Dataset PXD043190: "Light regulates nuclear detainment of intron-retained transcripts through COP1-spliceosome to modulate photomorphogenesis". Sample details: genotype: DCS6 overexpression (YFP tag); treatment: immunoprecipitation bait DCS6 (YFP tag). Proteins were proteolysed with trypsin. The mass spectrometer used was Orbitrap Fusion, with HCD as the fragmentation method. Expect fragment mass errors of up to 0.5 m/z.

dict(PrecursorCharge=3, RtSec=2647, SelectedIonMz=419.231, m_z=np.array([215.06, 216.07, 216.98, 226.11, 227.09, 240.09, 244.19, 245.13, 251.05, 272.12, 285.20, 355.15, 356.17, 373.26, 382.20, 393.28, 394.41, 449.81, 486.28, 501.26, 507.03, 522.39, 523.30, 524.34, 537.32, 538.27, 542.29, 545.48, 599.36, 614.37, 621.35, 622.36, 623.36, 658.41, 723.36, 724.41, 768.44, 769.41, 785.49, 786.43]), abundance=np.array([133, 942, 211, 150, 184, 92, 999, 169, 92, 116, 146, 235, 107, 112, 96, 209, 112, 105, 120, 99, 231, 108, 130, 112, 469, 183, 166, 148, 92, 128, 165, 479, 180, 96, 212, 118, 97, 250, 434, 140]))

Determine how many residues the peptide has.
12 residues long.

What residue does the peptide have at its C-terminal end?
Residue: lysine (K).

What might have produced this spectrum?
GWGGLGNLKEPK
Probability correct: 0.99

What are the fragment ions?
216.07 a2, 226.11 b2-H2O or y2-H2O, 244.19 y2 or b2, 373.26 y3, 393.28 y7^2, 449.81 y8^2, 501.26 y4, 507.03 y10^2 or b10^2, 614.37 y5, 785.49 y7, 786.43 y7 13C

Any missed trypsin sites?
1; cleavage was missed after K9.

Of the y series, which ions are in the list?
y3, y4, y5, y7 and y8.

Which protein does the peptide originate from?
Sterol 3-beta-glucosyltransferase UGT80A2 (UGT80A2, Q9M8Z7), residues 483 to 494; it is shared, with other genes numbering 4.

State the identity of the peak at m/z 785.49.
m/z 785.49 is identified as y7, representing the last 7 residues (GNLKEPK), charge 1+.